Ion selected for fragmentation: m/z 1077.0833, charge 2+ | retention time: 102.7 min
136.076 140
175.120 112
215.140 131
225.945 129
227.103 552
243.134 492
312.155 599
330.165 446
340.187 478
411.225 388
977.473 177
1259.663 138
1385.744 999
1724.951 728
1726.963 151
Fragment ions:
- 1385.74: y13
- 1724.95: y16
- 312.16: b3-H2O
- 227.10: internal PE
- 243.13: b2
- 340.19: internal PEL
- 330.17: b3
- 411.23: b4-H2O
- 977.47: y9
- 215.14: a2
Candidate: IESVPELPLVVSDSIEGIEK (prob. 90%)
Mods: none | Calculated mass: 2152.1515 Da | Precursor mass error: +0.3 ppm | Bonds covered: 5 of 19 | Organism: Solanum lycopersicum

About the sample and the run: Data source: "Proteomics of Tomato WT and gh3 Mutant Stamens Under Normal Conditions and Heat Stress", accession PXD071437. The sample derives from Solanum lycopersicum. Recorded for this sample: strain: Micro-Tom; material: stamens from 10 mm floral buds. Protease used: trypsin. Instrument used: Q Exactive.